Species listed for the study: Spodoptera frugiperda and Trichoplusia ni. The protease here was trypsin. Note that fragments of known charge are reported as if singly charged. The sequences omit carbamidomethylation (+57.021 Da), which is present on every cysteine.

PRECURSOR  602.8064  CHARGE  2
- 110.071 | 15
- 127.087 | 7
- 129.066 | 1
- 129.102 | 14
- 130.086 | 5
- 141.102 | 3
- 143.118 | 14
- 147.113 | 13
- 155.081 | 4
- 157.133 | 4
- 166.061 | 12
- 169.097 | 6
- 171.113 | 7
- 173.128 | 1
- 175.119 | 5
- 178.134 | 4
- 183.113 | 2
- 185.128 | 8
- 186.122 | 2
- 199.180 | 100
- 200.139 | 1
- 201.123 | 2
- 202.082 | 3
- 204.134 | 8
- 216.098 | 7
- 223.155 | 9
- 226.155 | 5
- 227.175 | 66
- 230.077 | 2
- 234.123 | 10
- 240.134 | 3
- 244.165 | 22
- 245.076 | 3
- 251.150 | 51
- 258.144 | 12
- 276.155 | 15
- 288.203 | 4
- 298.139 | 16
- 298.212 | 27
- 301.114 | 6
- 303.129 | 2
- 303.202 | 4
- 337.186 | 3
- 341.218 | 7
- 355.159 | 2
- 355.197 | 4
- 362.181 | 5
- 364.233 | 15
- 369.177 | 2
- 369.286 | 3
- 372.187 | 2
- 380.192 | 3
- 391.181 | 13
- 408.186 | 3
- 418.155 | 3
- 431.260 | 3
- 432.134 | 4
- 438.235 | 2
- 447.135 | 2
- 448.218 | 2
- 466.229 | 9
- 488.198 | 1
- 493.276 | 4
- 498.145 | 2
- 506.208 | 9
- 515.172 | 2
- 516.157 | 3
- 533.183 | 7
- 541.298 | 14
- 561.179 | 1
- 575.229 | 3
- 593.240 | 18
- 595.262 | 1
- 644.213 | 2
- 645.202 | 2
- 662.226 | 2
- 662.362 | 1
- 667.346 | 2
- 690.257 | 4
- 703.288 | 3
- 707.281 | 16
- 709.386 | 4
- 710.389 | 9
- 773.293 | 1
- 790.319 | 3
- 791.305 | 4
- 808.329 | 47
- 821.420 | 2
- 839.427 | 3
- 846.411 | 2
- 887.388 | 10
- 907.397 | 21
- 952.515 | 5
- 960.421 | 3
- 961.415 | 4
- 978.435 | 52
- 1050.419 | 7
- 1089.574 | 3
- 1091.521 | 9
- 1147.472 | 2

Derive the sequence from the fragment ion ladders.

The neutral mass of the precursor (m/z 602.8064, 2+) is 1203.598 Da.

y series, reading in from the C-terminus, initial value water plus a proton (19.018):
y1 147.113: +128.095 = K
y2 276.155: +129.042 = E
y3 391.181: +115.026 = D
y4 506.208: +115.027 = D
y5 593.240: +87.032 = S
y6 707.281: +114.041 = N
y7 808.329: +101.048 = T
y8 907.397: +99.068 = V
y9 978.435: +71.038 = A
y10 1091.521: +113.086 = L/I
Mass difference, last y ion to MH+: 113.08 = L/I

b series from the N-terminal end, starting value H+ (1.007):
b2 227.175: +226.168 = a gap consistent with L/I + L/I
b3 298.212: +71.037 = A

Peptide: ILAVTNSDDEK | calculated mass: 1203.598 Da. The steps do not tell L from I, so the letters chosen there are not shown by the ladders.

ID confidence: secure, 99%
Fragment annotation:
y1: 147.113
y2: 276.155
y3: 391.181
y4: 506.208
y5: 593.240
y6: 707.281
y7: 808.329
y8: 907.397
y9: 978.435
y10: 1091.521
b2: 227.175
b3: 298.212
y1-H2O: 129.102
y1-NH3: 130.086
y2-H2O: 258.144
y4-H2O: 488.198
y5-H2O: 575.229
y6-NH3: 690.257
y7-H2O: 790.319
y7-NH3: 791.305
y9-H2O: 960.421
y9-NH3: 961.415
a2: 199.180
internal-AV-CO: 143.118
internal-LA-CO: 157.133
internal-AV: 171.113
internal-VT-CO: 173.128
internal-VT-H2O: 183.113
internal-LA: 185.128
internal-VT: 201.123
internal-NS: 202.082
internal-TN: 216.098
internal-DE: 245.076
internal-TNS: 303.129
internal-TNSD: 418.155
internal-NSDD: 432.134
internal-SDDE: 447.135